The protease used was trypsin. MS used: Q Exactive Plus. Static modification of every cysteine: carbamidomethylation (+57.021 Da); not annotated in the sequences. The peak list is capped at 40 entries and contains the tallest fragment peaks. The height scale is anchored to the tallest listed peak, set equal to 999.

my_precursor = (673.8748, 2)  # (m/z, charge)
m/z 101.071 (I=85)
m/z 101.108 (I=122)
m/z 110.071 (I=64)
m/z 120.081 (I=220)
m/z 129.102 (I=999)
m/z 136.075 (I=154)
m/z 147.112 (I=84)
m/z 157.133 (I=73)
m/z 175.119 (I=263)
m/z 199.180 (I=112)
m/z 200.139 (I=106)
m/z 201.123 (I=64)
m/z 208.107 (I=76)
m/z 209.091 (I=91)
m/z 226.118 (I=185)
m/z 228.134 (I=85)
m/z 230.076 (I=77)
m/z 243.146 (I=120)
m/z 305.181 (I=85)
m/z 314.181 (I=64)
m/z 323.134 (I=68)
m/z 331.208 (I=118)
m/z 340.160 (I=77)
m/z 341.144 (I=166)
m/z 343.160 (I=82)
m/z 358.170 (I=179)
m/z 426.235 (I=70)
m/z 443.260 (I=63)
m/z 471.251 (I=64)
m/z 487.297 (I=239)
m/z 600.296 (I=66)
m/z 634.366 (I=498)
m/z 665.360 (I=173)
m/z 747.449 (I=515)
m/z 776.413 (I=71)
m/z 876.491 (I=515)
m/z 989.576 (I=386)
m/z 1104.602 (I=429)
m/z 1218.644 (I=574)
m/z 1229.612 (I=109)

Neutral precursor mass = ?
1345.735 Da, which is the difference m/z − 1.00728 multiplied by 2.

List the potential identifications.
{"KNDLEIFGVGVR": 0.99}

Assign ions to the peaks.
- 175.119: y1 +R
- 331.208: y3 +GV
- 487.297: y5 +GV
- 634.366: y6 +F
- 747.449: y7 +I
- 876.491: y8 +E
- 989.576: y9 +L
- 1104.602: y10 +D
- 1218.644: y11 +N
- 243.146: b2 +KN
- 358.170: b3 +D
- 471.251: b4 +L
- 600.296: b5 +E
- 314.181: y3-NH3
- 226.118: b2-NH3
- 340.160: b3-H2O
- 341.144: b3-NH3
- 101.108: a1
- 443.260: a4
- 665.360: p-NH3(2+)
- 230.076: int. ND
- 343.160: int. NDL
- 120.081: imm F

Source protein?
Chalcone isomerase domain-containing protein (PTTT1_LOCUS25054, A0A8J9TMZ6), residues 35 to 46.

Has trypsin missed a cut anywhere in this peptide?
The number of missed sites is 1: after K1.

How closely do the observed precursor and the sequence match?
Computed m/z 673.8750, giving -0.3 ppm error.